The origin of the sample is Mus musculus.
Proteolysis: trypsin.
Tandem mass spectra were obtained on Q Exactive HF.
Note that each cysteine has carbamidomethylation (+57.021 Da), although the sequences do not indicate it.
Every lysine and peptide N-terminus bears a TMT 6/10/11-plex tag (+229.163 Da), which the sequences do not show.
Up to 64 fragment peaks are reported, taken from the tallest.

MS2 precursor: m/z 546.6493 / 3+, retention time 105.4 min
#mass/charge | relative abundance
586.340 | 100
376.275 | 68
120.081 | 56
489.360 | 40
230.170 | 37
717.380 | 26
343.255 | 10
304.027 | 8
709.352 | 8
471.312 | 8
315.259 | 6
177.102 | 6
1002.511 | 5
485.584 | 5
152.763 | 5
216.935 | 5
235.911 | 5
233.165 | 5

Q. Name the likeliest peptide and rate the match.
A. LQDMLDGFIK, 99%

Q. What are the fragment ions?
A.
- y1, 376.28
- y2, 489.36
- b1, 343.26
- b2, 471.31
- b3, 586.34
- b4, 717.38
- b7, 1002.51
- a1, 315.26
- imm F, 120.08
- intact tag, 230.17

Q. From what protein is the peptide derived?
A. Eukaryotic translation initiation factor 5 (Eif5, P59325), residues 85 to 94.